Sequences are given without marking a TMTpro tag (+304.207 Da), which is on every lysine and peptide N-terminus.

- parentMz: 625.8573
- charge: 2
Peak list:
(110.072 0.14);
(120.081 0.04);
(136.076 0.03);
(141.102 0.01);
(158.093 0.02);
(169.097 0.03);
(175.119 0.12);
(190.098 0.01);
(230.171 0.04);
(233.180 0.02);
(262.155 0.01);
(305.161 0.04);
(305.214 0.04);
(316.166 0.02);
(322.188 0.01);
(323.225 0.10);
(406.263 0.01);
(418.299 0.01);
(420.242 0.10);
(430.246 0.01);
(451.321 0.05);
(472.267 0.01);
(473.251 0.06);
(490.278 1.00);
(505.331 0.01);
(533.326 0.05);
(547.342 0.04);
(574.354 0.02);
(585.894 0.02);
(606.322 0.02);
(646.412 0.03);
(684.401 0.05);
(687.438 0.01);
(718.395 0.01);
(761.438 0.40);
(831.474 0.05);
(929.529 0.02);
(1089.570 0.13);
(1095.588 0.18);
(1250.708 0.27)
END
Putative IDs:
- DIIDPAFR: 0.99
Modifications: only the fixed ones
Chemical formula: C51[13C]7H92N12[15N]2O16
Share of listed intensity explained: 72%
Cleavages seen: 6 of 7
Protein match: Di-N-acetylchitobiase (CTBS, Q01459)
Protein positions: 112-119
Protein's organism: Homo sapiens
Residues the ladder does not order: P5-A6
Annotation:
* 490.278 = y4
* 761.438 = b4
* 1250.708 = prec
* 175.119 = y1
* 420.242 = b1
* 473.251 = y4-NH3
* 831.474 = y7
* 533.326 = b2
* 305.161 = y2-NH3
* 120.081 = immonium F
* 305.214 = cleaved tag
* 646.412 = b3
* 169.097 = int(PA)
* 929.529 = b6
* 158.093 = y1-NH3
* 316.166 = int(PAF)
* 472.267 = y4-H2O
* 322.188 = y2
* 141.102 = int(PA-CO)
* 718.395 = y6
* 505.331 = a2

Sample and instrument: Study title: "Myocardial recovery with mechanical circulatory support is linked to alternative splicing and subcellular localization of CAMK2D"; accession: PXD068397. The sample material stems from Homo sapiens. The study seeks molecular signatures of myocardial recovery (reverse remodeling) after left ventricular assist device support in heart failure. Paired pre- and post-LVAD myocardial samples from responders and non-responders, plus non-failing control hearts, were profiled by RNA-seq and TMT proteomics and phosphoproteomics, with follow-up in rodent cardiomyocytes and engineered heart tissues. Peptides were generated by digestion with trypsin. Acquisition was done on Q Exactive HF-X. The software merged each recognised isotope cluster into one peak at charge 1.